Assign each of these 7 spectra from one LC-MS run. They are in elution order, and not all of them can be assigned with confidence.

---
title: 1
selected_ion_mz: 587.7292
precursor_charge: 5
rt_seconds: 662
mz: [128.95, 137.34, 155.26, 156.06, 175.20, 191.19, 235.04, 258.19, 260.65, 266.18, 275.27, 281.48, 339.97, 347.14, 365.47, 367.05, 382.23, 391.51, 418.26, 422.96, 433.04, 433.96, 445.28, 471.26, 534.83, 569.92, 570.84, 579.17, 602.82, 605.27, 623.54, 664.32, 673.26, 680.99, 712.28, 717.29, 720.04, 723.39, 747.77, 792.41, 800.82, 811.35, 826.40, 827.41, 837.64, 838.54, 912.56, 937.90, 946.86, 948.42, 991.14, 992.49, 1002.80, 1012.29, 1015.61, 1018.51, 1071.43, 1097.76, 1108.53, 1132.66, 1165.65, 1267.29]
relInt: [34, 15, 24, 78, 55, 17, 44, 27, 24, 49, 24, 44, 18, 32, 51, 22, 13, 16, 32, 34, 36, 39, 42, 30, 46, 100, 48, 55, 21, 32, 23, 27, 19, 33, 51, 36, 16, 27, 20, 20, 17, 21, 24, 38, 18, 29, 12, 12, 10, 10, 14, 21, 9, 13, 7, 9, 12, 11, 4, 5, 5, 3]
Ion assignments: -
Peptide: not identified
Precursor neutral mass: 2933.610 Da

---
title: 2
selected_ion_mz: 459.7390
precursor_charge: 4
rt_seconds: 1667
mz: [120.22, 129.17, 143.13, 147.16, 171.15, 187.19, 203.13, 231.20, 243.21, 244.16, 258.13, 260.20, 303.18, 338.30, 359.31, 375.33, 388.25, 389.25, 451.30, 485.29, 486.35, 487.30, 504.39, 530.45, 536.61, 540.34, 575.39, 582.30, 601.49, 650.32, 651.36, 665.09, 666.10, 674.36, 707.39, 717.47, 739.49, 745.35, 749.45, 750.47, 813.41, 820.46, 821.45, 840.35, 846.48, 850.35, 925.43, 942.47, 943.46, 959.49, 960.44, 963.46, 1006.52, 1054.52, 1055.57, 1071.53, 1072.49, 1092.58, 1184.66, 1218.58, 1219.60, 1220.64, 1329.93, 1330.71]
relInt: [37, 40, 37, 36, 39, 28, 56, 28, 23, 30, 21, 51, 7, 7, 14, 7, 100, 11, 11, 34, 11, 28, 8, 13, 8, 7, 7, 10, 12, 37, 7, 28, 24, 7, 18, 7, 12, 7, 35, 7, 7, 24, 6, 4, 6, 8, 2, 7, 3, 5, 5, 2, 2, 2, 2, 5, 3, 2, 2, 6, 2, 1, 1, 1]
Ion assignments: 120.22 -> imm(F) | 129.17 -> y1-H2O | 147.16 -> y1 | 203.13 -> a2 | 231.20 -> b2 | 243.21 -> y2-NH3 | 260.20 -> y2 | 359.31 -> b3 | 375.33 -> y3 | 451.30 -> y7 2+ | 601.49 -> y10 2+ or b10-H2O 2+ | 739.49 -> y12 2+ | 745.35 -> y6
Peptide: MVQFEENGRKEIDIK
Reliability: high
Could also be: none close
Mods: none
Precursor mass error: +1.2 ppm
Explained intensity: 33%
Precursor neutral mass: 1834.927 Da

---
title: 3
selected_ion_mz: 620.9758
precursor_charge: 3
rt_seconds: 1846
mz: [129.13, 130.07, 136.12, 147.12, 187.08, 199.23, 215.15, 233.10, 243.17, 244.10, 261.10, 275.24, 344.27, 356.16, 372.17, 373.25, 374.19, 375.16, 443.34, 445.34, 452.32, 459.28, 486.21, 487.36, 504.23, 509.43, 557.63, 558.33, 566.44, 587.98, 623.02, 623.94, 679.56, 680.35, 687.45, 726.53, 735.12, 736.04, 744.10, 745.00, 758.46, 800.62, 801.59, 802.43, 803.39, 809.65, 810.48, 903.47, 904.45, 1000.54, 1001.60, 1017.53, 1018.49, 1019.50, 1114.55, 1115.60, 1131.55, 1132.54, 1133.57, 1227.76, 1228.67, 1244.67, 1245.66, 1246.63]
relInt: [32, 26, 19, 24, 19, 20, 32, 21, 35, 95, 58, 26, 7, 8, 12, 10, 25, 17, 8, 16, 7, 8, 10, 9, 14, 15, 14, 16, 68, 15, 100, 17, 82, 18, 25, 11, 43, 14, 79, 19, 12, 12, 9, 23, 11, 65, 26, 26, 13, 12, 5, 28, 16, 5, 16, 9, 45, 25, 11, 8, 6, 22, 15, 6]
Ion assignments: 129.13 -> y1-H2O | 147.12 -> y1 | 243.17 -> y2-H2O | 244.10 -> y2-NH3 | 261.10 -> y2 | 344.27 -> a3 | 356.16 -> y3-H2O | 372.17 -> b3 | 374.19 -> y3 | 744.10 -> b13 2+
Peptide: EELQREGDCLDAKINK
Reliability: fairly high
Could also be: none close
Precursor neutral mass: 1859.906 Da

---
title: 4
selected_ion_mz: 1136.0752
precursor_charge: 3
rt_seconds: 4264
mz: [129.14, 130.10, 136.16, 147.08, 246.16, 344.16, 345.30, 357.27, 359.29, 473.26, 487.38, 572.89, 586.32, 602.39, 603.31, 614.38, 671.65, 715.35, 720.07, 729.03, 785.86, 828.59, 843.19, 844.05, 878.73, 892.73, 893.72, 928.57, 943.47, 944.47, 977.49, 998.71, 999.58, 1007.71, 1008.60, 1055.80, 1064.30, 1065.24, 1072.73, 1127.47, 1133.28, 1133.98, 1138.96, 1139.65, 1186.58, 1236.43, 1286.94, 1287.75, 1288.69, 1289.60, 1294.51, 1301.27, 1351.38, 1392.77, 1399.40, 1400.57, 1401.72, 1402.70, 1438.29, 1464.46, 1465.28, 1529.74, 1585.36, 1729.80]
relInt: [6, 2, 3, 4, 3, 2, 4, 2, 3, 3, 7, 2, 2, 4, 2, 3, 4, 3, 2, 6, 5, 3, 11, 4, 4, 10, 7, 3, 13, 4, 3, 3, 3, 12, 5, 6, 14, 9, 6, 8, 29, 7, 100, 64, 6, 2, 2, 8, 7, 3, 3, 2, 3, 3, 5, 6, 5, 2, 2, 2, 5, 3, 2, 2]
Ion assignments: -
Peptide: unknown
Precursor neutral mass: 3405.204 Da

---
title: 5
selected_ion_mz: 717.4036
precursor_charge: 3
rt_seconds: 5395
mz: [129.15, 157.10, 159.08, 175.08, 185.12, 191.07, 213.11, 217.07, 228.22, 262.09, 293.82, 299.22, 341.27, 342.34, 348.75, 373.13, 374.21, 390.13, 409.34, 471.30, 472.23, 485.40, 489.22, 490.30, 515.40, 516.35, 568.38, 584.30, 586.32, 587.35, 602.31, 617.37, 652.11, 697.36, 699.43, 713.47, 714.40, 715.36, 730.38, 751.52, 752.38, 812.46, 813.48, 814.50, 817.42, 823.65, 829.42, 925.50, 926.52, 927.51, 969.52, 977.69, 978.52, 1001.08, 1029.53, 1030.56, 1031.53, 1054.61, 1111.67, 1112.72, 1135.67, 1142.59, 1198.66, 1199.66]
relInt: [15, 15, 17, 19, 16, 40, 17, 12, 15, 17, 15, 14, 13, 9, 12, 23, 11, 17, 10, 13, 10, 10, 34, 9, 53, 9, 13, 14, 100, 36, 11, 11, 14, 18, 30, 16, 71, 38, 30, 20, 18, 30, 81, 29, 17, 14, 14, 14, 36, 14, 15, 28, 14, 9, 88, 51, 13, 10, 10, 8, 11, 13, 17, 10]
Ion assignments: -
Peptide: unknown
Precursor neutral mass: 2149.189 Da

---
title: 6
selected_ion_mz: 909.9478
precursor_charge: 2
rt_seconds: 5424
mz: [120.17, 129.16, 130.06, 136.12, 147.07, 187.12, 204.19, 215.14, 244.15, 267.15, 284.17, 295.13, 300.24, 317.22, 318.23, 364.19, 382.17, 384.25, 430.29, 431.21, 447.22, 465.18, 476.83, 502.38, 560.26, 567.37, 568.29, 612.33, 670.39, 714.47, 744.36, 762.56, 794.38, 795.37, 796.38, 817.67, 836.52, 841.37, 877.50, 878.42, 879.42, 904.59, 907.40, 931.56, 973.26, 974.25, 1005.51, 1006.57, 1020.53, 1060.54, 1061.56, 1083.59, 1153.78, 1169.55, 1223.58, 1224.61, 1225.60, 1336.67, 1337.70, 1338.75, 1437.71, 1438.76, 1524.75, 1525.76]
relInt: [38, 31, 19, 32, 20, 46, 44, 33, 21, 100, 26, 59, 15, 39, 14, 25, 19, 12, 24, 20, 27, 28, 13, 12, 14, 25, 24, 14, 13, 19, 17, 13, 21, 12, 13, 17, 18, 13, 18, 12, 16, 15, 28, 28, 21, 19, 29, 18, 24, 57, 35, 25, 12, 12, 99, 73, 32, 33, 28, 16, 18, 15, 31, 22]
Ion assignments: 129.16 -> y1-H2O | 136.12 -> imm(Y) | 147.07 -> y1 | 187.12 -> y2-NH3 | 204.19 -> y2 | 267.15 -> a2 | 295.13 -> b2 | 300.24 -> y3-NH3 | 317.22 -> y3 | 364.19 -> b3-H2O | 382.17 -> b3 | 430.29 -> y4 | 465.18 -> b4-H2O | 567.37 -> y5 | 612.33 -> y10 2+ | 714.47 -> y6 | 836.52 -> y14 2+ | 931.56 -> y8 | 1060.54 -> y9 | 1061.56 -> y9 isotope | 1223.58 -> y10 | 1224.61 -> y10 isotope | 1336.67 -> y11 | 1337.70 -> y11 isotope | 1437.71 -> y12 | 1438.76 -> y12 isotope | 1524.75 -> y13 | 1525.76 -> y13 isotope
Peptide: FFSTLYENCFHILGK
Reliability: fairly high
Could also be: none close
Precursor neutral mass: 1817.881 Da

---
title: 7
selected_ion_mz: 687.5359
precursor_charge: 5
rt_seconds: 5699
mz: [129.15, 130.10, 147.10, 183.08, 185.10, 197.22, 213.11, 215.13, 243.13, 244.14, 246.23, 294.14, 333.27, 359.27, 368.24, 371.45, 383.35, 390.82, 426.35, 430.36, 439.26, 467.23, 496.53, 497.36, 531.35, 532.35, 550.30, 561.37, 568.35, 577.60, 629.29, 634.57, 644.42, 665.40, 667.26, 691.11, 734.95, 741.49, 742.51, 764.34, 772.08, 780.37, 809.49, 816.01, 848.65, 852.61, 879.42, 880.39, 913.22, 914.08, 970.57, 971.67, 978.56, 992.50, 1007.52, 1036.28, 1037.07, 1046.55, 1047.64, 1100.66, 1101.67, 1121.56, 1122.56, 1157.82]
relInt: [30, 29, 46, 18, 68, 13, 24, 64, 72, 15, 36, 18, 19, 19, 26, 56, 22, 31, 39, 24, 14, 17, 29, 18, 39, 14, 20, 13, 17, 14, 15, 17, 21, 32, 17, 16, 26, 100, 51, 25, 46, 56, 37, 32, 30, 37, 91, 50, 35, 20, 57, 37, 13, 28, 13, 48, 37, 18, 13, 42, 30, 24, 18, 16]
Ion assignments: 129.15 -> y1-H2O | 147.10 -> y1 | 185.10 -> a2 | 213.11 -> b2 | 246.23 -> y2 | 333.27 -> b6 2+ | 359.27 -> y3 | 371.45 -> y7 2+ | 390.82 -> b7 2+ | 430.36 -> y4 | 531.35 -> y5 | 532.35 -> y5 isotope | 550.30 -> b5 | 561.37 -> b10 2+ | 644.42 -> y6 | 665.40 -> b6 | 691.11 -> y18 3+ | 734.95 -> y13 2+ | 741.49 -> y7 | 742.51 -> y7 isotope | 772.08 -> y20 3+ | 780.37 -> b7 | 848.65 -> y15 2+ | 852.61 -> y22 3+ | 879.42 -> b8 | 880.39 -> b8 isotope | 913.22 -> y16 2+ | 970.57 -> y17 2+ | 992.50 -> b9 | 1036.28 -> y18 2+ | 1046.55 -> y10 | 1047.64 -> y10 isotope | 1100.66 -> y19 2+ | 1121.56 -> b10 | 1122.56 -> b10 isotope
Peptide: DPTVHDDVLELEMDELNRHECMAPLTALVK
Reliability: fairly high
Could also be: none close
Precursor neutral mass: 3432.643 Da

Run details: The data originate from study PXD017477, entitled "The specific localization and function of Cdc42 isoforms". In terms of species, the sample is from Homo sapiens. The sample: strain: HEK; material: cell lysate; extract: GFP-Trap immunoprecipitation, on-bead trypsin/LysC digest; time: 2 days after transfection. The digest was prepared with trypsin. The mass spectrometer used was Orbitrap Fusion, with HCD as the fragmentation method. Fragment masses are of low resolution, good to about 0.5 m/z.